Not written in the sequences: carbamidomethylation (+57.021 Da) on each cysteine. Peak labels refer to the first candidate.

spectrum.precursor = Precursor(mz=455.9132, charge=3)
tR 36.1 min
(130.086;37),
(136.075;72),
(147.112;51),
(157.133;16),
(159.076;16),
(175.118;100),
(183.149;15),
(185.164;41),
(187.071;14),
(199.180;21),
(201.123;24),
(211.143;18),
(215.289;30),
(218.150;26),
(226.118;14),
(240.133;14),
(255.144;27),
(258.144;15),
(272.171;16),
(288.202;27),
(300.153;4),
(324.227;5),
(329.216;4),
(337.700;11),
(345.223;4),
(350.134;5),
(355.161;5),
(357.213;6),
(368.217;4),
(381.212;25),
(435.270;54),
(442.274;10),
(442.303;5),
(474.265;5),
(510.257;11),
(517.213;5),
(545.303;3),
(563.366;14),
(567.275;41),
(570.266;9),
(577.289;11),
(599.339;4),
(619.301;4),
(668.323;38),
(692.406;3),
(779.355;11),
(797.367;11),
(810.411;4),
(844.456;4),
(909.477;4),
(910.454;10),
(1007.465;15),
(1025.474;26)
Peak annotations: 130.086 is y1-NH3 | 136.075 is Imm-Y | 147.112 is y1 | 159.076 is internal TG | 185.164 is a2 | 187.071 is internal GE | 201.123 is y2-NH3 | 218.150 is y2 | 324.227 is b3-NH3 | 350.134 is internal GEY | 357.213 is internal LKD | 381.212 is y3 | 510.257 is y4 | 567.275 is y5 | 577.289 is y10^2 | 668.323 is y6 | 779.355 is y7-H2O | 797.367 is y7 | 910.454 is y8 | 1007.465 is y9-H2O | 1025.474 is y9
Proposed peptide: VLKDIQ(deam)TGEYAK [0.99]
Mods: deamidation on Q6 | Chemical formula: C61H100N14O21 | Precursor error: -0.7 ppm | Cleavages seen: 10 of 11 | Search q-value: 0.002 | Stretches of unproven order: V1-L2

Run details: Proteins were subjected to digestion with trypsin. Measurements were performed with Q Exactive as the instrument.